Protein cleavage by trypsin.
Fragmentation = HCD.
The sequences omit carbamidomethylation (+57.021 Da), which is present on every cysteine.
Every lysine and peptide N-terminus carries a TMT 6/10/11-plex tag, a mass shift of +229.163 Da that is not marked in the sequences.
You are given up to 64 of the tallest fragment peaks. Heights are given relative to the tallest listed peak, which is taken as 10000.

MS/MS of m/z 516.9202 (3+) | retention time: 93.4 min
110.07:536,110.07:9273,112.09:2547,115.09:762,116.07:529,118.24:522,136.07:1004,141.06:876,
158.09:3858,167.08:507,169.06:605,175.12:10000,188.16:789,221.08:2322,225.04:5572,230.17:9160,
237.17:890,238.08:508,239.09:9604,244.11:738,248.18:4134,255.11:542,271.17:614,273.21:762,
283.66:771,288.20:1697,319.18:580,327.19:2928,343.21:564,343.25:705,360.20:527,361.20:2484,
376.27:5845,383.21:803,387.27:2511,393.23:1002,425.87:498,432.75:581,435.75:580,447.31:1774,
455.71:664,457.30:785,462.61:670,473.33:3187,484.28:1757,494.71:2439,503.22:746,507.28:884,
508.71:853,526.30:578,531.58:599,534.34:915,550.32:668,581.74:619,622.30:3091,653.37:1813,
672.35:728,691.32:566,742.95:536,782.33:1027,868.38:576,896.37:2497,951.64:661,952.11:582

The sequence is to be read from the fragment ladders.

The precursor at m/z 516.9202 with charge 3+ has a neutral mass of 1547.739 Da.

Reading from the C-terminal end, the y series starts at water plus a proton (19.018):
y1 175.12: +156.10 = R
y2 288.20: +113.08 = L/I
y3 387.27: +99.07 = V
y5 653.37: +266.10 = maybe E + H; order not shown
Between the last y ion and the whole peptide (MH+): 895.38 = a stretch that the mass alone does not identify

b series, N-terminal residue first, counted from a proton (1.007):
b1 393.23: +392.22 = Y with the terminal +229.16
b2 507.28: +114.05 = N
b3 622.30: +115.02 = D
b4 782.33: +160.03 = C(+57.02)
b5 896.37: +114.04 = N

So far the sequence reads YNDCN{266.10}VLR, with masses in place of the unread parts. Any L could be I.

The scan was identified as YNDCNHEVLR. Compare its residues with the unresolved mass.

266.10 = HE (calculated 266.102)
Total: 1547.735 Da calculated, 1547.739 Da from the precursor.

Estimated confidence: confident, 99%
Peak labels: 175.12 (y1+); 288.20 (y2+); 387.27 (y3+); 653.37 (y5+); 327.19 (y5++); 393.23 (b1+); 507.28 (b2+); 622.30 (b3+); 782.33 (b4+); 896.37 (b5+); 581.74 (b7++); 158.09 (y1-NH3+); 271.17 (y2-NH3+); 455.71 (y7-NH3++); 508.71 (b6-NH3++); 868.38 (a5+); 110.07 (immonium H); 112.09 (immonium R-NH3); 136.07 (immonium Y); 230.17 (intact tag)